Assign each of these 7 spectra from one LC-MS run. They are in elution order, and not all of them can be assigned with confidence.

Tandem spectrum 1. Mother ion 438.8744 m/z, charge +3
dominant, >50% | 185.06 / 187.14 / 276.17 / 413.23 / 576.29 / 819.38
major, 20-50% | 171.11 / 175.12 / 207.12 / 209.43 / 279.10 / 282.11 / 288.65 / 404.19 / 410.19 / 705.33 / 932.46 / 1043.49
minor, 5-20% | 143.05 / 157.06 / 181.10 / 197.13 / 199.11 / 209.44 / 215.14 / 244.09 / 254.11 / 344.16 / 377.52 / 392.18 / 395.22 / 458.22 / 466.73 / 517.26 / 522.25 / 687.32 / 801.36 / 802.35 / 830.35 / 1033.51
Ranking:
#1 SN[Ammonia-loss]PTLNEYHTR 75%
Explained peaks: 157.06 = a2, 171.11 = internal PT-CO, 175.12 = y1, 181.10 = internal PT-H2O, 185.06 = b2, 187.14 = internal TL-CO, 197.13 = internal TL-H2O, 199.11 = internal PT, 207.12 = y3²⁺, 215.14 = internal TL, 244.09 = internal NE, 254.11 = a3, 276.17 = y2, 282.11 = b3, 288.65 = y4²⁺, 344.16 = y5-H2O²⁺, 377.52 = y9³⁺, 395.22 = y3-H2O, 410.19 = y6²⁺, 413.23 = y3, 458.22 = y7-NH3²⁺, 466.73 = y7²⁺, 517.26 = y8²⁺, 576.29 = y4, 687.32 = y5-H2O, 705.33 = y5, 801.36 = y6-H2O, 802.35 = y6-NH3, 819.38 = y6, 932.46 = y7, 1033.51 = y8

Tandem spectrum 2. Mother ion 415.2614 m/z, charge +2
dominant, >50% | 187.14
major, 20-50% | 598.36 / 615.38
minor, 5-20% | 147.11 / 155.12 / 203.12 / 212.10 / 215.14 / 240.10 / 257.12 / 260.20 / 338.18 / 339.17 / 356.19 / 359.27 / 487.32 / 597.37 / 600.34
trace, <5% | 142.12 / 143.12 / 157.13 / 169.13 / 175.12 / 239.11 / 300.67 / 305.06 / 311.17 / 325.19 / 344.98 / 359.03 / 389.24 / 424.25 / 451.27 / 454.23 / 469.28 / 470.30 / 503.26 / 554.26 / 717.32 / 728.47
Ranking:
#1 TIQQVIK 99%
Elemental formula: C37H68N10O11; Explained intensity: 63%
Explained peaks: 147.11 = y1, 187.14 = a2, 215.14 = b2, 257.12 = internal QQ, 260.20 = y2, 325.19 = b3-H2O, 356.19 = internal QQV, 359.27 = y3, 454.23 = b4-NH3, 469.28 = internal IQQV, 470.30 = y4-NH3, 487.32 = y4, 598.36 = y5-NH3, 615.38 = y5, 728.47 = y6

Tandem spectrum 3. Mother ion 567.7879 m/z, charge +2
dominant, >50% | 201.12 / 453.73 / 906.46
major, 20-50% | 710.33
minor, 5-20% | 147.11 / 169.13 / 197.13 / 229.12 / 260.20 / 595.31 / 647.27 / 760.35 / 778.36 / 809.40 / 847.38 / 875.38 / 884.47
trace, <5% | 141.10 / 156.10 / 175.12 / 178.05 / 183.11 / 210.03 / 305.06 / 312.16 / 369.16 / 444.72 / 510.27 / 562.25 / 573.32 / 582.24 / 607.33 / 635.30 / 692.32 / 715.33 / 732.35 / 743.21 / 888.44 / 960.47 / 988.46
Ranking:
#1 DIPVDSPELK with a sodium ion in place of a proton (+21.982 Da); the site is not settled 90%
Explained peaks: 147.11 = y1, 169.13 = internal PV-CO, 197.13 = internal PV, 201.12 = a2, 229.12 = b2, 260.20 = y2, 312.16 = internal PVD, 444.72 = y8-H2O²⁺, 453.73 = y8²⁺, 510.27 = y9²⁺, 595.31 = y5, 647.27 = internal PVDSPE[Cation:Na], 692.32 = y6-H2O, 710.33 = y6, 809.40 = y7, 847.38 = a8, 875.38 = b8, 888.44 = y8-H2O, 906.46 = y8, 960.47 = a9, 988.46 = b9

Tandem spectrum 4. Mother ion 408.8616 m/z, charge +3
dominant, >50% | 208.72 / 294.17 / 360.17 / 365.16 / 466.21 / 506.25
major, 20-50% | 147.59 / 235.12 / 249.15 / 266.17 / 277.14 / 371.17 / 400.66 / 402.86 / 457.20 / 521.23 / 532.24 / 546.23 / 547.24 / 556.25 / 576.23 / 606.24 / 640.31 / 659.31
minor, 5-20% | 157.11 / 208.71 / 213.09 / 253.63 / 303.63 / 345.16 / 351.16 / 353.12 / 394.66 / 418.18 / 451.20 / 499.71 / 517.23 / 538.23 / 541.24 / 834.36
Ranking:
#1 ILDEQYHIR with a calcium ion in place of two protons (+37.947 Da); the site is not settled 35%
Explained peaks: 157.11 = y1-H2O, 371.17 = y8³⁺, 402.86 = precursor-H2O³⁺, 499.71 = y7²⁺, 547.24 = y8-H2O²⁺, 556.25 = y8²⁺

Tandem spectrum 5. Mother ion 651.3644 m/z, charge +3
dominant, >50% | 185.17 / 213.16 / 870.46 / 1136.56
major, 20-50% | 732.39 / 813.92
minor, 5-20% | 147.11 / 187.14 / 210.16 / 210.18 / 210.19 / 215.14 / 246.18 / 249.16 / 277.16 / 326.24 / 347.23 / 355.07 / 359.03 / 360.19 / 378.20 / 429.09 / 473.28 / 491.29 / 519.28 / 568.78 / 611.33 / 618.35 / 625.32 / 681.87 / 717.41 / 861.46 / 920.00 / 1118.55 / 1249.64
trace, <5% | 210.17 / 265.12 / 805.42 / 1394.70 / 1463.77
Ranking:
#1 LVLYTILPNGEVVGDTVK with a sodium ion in place of a proton (+21.982 Da) (unlocalised) 90%
Explained peaks: 147.11 = y1, 185.17 = a2, 187.14 = internal TI-CO, 213.16 = b2, 215.14 = internal TI, 246.18 = y2, 249.16 = internal LY-CO, 265.12 = internal YT, 277.16 = internal LY, 326.24 = b3, 347.23 = y3, 360.19 = internal LYT-H2O, 378.20 = internal LYT, 491.29 = internal LYTI, 519.28 = y5, 568.78 = y11²⁺, 618.35 = y6, 625.32 = y12²⁺, 681.87 = y13²⁺, 717.41 = y7, 732.39 = y14²⁺, 805.42 = y15-NH3²⁺, 813.92 = y15²⁺, 861.46 = y16-H2O²⁺, 870.46 = y16²⁺, 920.00 = y17²⁺, 1118.55 = y11-H2O, 1136.56 = y11, 1249.64 = y12, 1463.77 = y14

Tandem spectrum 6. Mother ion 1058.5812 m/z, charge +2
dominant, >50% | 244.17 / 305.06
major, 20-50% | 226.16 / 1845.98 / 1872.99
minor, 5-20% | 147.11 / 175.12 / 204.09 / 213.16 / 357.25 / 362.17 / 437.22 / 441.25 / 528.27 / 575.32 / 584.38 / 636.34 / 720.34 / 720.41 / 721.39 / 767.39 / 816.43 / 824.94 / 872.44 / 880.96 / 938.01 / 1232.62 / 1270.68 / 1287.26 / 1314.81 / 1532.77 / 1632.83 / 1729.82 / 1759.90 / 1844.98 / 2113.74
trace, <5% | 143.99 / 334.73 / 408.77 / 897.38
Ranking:
#1 LVNNSPLPQSVVFDVQIPK and a sodium ion in place of a proton (+21.982 Da), position not fixed by the fragments 40%
Explained peaks: 147.11 = y1, 213.16 = b2, 226.16 = y2-H2O, 244.17 = y2, 357.25 = y3, 441.25 = b4, 528.27 = b5, 584.38 = y5, 721.39 = y6, 1532.77 = b14, 1759.90 = b16, 1844.98 = a17, 1845.98 = a17 isotope, 1872.99 = b17

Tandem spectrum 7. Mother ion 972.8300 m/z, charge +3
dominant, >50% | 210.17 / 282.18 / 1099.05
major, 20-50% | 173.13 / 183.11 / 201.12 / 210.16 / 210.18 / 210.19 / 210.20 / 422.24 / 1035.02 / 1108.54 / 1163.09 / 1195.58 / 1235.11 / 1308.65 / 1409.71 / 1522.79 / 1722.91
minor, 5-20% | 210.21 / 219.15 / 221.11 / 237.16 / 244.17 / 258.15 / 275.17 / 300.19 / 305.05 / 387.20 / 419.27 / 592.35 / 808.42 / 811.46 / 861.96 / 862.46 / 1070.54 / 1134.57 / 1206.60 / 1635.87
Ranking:
#1 VTVFGSGAGASC[Carbamidomethyl]VSLLTLSHYSEGLFQK selected as M+1 99%
Elemental formula: C130H203N33O41S; Explained intensity: 73%
Explained peaks: 173.13 = a2, 183.11 = b2-H2O, 201.12 = b2, 258.15 = y2-NH3, 275.17 = y2, 282.18 = b3-H2O, 300.19 = b3, 422.24 = y3, 592.35 = y5, 808.42 = y7, 861.96 = y15²⁺, 862.46 = y15²⁺ isotope, 1035.02 = y18²⁺, 1070.54 = y19²⁺, 1099.05 = y20²⁺, 1108.54 = y9, 1134.57 = y21²⁺, 1163.09 = y22²⁺, 1195.58 = y10, 1206.60 = y23²⁺, 1235.11 = y24²⁺, 1308.65 = y11, 1409.71 = y12, 1522.79 = y13, 1635.87 = y14, 1722.91 = y15

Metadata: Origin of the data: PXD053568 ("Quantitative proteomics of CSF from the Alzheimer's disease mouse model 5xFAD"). Taxonomy: Mus musculus. The study tests how amyloid pathology in the 5xFAD Alzheimer's disease mouse model changes the cerebrospinal fluid proteome, using an improved CSF collection method. CSF from 7-month-old 5xFAD mice and wild-type littermates (n = 5 each) was analysed by label-free LC-MS/MS with both data-dependent and data-independent acquisition. Experimental condition: material: cerebrospinal fluid. Protease for the digest: trypsin. These are HCD spectra acquired on Q Exactive HF.